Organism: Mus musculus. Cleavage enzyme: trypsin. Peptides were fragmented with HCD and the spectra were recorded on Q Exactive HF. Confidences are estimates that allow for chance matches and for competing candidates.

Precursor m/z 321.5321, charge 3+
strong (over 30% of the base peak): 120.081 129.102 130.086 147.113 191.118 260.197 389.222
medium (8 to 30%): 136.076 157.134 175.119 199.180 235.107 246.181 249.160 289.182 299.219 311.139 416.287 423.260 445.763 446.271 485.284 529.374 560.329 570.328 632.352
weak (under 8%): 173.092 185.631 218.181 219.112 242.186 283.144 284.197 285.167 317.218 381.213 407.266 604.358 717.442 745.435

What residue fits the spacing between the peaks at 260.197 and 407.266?
The observed gap, 147.069, agrees with the residue mass of phenylalanine (F), 147.068.

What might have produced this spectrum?
AGRISAFLK [0.99]

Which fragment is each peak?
{"120.081": "imm. F", "129.102": "y1-H2O", "130.086": "y1-NH3", "147.113": "y1", "191.118": "b4-NH3 2+", "219.112": "int AF", "242.186": "y2-H2O", "260.197": "y2", "285.167": "b3", "407.266": "y3", "446.271": "y8 2+", "485.284": "b5"}

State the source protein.
NADH dehydrogenase [ubiquinone] 1 alpha subcomplex subunit 3 (Ndufa3, Q9CQ91), residues 2 to 10.

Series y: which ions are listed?
y1, y2, y3 and y8.

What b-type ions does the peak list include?
b3 and b5.